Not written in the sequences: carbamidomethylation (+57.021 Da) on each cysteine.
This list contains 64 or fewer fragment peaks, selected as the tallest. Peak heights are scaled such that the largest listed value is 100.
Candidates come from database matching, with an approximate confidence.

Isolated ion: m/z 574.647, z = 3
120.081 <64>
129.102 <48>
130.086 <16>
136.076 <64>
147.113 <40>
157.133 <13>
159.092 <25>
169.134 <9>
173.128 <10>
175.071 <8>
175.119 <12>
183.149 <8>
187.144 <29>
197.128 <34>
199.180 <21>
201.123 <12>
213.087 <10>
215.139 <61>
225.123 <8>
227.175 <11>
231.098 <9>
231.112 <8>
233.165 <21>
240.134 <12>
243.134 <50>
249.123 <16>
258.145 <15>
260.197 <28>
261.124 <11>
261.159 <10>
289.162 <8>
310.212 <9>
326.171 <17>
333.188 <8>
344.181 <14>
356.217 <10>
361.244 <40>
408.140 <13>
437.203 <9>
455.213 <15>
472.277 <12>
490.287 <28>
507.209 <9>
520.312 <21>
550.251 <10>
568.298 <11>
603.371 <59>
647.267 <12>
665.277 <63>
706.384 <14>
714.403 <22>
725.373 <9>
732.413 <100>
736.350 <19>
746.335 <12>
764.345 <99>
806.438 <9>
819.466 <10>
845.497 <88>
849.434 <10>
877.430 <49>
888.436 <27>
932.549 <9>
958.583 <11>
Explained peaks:
| m/z | ion |
|---|---|
| 147.113 | y1 +K |
| 260.197 | y2 +L |
| 361.244 | y3 +T |
| 490.287 | y4 +E |
| 603.371 | y5 +I |
| 732.413 | y6 +E |
| 845.497 | y7 +L |
| 958.583 | y8 +L |
| 258.145 | b2 +KE |
| 550.251 | b4 +YE |
| 665.277 | b5 +D |
| 764.345 | b6 +V |
| 877.430 | b7 +L |
| 129.102 | y1-H2O |
| 130.086 | y1-NH3 |
| 472.277 | y4-H2O |
| 714.403 | y6-H2O |
| 240.134 | b2-H2O |
| 647.267 | b5-H2O |
| 746.335 | b6-H2O |
| 736.350 | a6 |
| 849.434 | a7 |
| 187.144 | TL-CO internal |
| 197.128 | TL-H2O internal |
| 199.180 | LL-CO internal |
| 213.087 | ET-H2O internal |
| 215.139 | TL internal |
| 225.123 | LE-H2O internal |
| 227.175 | LL internal |
| 231.098 | ET internal |
| 243.134 | LE internal |
| 326.171 | IET-H2O internal |
| 344.181 | IET internal |
| 356.217 | LLE internal |
| 408.140 | YED internal |
| 507.209 | YEDV internal |
| 136.076 | imm(Y) |
Ranked matches:
#1 KEYEDVLLEIETLK	almost certain
Modified residues: none; Intensity explained: 75%; Backbone bonds with an ion: 11 of 13; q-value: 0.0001; Protein match: TolC family protein (Cthe_1765, A3DGA7); Residues: 273-286; Observed mass: 1720.919 Da; Order taken from the database: K1-E2, Y3-E4

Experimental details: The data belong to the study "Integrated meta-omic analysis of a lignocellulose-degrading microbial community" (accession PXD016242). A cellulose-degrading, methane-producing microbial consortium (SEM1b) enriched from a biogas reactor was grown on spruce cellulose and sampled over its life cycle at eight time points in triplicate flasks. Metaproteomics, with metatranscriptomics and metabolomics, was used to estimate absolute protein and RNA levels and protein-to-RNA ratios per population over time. Sample details: organism: SEM1b microbial consortium (Ruminiclostridium thermocellum, Coprothermobacter proteolyticus, Methanothermobacter thermautotrophicus and others); material: cells from culture; medium: spruce cellulose medium; time: 23 h. Cleavage enzyme: trypsin. Recorded with HCD fragmentation (instrument: Q Exactive).